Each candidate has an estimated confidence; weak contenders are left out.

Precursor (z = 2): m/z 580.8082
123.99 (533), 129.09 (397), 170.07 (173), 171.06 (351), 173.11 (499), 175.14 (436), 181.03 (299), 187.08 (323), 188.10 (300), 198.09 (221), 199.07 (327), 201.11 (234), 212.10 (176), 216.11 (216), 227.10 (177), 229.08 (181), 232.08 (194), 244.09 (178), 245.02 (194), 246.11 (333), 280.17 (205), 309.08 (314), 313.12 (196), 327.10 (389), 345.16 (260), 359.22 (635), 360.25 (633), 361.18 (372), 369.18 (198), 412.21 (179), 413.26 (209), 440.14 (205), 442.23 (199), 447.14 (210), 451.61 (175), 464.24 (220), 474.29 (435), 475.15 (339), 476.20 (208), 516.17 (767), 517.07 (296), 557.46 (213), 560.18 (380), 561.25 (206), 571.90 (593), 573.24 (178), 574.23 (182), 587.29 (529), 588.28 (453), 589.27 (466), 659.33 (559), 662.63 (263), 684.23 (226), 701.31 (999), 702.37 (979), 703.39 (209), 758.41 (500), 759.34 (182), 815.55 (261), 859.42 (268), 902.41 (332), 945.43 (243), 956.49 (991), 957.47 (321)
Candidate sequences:
1) GM(+15.99)PTVVISQGR	0.99
Mods: oxidation on M2
Monoisotopic mass: 1159.6019 Da
Mass error: -0.1 ppm
Bond coverage: 8 of 10
Taxon: Rattus norvegicus
Observed mass: 1159.602 Da
Explained peaks: 175.14 [y(1)] | 232.08 [y(2)] | 447.14 [y(4)] | 560.18 [y(5)] | 659.33 [y(6)] | 758.41 [y(7)] | 859.42 [y(8)] | 956.49 [y(9)] | 187.08 [b(2)-H2O] | 573.24 [a(6)] | 571.90 [precursor-H2O^2+] | 759.34 [y(7) 13C] | 957.47 [y(9) 13C]

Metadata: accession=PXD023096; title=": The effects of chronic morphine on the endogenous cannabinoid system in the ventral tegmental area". The sample comes from Rattus norvegicus. Conditions of this sample: strain: Sprague Dawley; material: ventral tegmental area tissue; extract: RIPA lysate, SDS-PAGE in-gel trypsin digest. The measurements were made on Orbitrap Fusion Lumos. MS2 resolution: low (0.5 m/z tolerance).